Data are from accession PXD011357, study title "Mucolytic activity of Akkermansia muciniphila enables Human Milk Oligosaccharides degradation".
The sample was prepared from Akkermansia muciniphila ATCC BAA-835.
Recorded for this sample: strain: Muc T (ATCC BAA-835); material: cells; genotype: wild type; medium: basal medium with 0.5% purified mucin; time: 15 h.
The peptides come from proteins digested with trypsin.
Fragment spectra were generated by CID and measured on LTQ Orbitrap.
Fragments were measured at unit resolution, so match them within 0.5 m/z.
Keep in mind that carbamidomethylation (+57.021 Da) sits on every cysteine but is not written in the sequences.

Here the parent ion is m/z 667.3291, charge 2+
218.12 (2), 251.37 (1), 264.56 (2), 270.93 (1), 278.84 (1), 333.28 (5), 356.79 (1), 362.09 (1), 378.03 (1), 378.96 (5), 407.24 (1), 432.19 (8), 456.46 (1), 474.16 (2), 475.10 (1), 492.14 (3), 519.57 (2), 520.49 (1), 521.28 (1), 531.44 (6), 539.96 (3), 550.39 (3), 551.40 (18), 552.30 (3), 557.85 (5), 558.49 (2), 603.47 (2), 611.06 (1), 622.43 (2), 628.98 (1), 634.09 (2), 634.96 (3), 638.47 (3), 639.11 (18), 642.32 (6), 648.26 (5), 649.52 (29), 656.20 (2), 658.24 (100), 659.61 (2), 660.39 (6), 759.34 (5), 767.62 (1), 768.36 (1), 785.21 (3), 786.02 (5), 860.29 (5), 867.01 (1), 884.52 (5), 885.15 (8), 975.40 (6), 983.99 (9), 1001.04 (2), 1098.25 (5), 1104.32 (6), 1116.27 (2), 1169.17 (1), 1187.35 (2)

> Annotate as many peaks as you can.
218.12 → y2 +AK
333.28 → y3 +D
432.19 → y4 +V
531.44 → y5 +V
660.39 → y6 +E
759.34 → y7 +V
860.29 → y8 +T
975.40 → y9 +D
1104.32 → y10 +E
603.47 → y11²⁺ +T
642.32 → y6-H2O
785.21 → b7-H2O
884.52 → b8-H2O
658.24 → parent-H2O²⁺

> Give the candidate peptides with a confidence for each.
QTEDTVEVVDAK [99%]

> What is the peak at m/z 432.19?
At m/z 432.19: y4, corresponding to the last 4 residues (VDAK), charge 1+.

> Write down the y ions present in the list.
y2, y3, y4, y5, y6, y7, y8, y9, y10 and y11.

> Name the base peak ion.
That's parent-H2O²⁺ at m/z 658.24, in other words the whole peptide after loss of water.